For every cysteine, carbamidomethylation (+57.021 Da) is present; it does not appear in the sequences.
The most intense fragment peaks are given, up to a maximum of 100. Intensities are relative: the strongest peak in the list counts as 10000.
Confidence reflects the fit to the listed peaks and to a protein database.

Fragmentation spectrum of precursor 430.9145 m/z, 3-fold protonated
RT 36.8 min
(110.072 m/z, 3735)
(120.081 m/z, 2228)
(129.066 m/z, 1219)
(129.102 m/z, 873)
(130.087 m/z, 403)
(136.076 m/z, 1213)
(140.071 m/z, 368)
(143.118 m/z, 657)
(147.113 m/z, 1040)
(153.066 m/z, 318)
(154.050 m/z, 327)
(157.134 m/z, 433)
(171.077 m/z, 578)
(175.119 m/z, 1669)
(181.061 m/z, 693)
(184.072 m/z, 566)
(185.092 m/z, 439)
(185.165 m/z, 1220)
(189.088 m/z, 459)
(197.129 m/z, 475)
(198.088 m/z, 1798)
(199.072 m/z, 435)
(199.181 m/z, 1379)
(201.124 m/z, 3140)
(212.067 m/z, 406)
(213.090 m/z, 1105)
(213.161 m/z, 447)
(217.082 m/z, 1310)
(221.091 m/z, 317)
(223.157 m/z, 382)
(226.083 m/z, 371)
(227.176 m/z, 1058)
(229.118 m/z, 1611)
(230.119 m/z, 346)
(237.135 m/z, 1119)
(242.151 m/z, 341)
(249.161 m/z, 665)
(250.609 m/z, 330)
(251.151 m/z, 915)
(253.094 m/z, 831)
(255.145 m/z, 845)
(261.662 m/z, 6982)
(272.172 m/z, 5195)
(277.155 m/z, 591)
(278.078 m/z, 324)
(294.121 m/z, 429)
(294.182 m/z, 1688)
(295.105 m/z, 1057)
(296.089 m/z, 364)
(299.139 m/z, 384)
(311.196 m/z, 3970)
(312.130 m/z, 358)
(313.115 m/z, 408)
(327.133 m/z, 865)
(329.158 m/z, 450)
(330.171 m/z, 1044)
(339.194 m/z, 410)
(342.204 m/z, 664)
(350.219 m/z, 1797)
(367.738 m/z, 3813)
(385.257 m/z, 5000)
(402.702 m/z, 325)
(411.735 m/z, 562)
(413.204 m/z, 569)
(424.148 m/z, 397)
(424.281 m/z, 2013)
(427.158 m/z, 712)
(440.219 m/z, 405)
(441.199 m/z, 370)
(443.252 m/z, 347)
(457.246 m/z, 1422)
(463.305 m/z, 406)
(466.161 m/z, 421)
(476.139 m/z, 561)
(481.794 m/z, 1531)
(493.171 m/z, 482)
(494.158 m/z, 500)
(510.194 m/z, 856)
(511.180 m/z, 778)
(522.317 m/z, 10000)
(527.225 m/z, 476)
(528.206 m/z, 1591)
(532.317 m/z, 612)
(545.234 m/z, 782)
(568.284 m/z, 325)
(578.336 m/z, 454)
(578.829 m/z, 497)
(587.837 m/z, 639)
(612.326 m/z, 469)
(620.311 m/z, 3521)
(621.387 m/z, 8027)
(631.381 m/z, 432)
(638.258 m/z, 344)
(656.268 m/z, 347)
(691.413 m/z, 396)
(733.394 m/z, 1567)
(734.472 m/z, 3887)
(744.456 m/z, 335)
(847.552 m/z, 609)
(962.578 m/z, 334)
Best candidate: QLNLPLNVHSR (0.40); something else (0.60)
Precursor neutral mass: 1289.722 Da
Annotated peaks: imm. H at 110.072 | y1 at 175.119 | b2 at 242.151 | y7++ at 411.735 | y5 at 612.326

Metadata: Sample organism: Danio rerio. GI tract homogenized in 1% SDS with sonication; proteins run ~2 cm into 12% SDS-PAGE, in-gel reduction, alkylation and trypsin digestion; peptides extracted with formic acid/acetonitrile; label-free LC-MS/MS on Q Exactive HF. Sample conditions: material: gastrointestinal tract. Peptides were generated by digestion with trypsin. How were the spectra acquired? On Q Exactive HF, using HCD.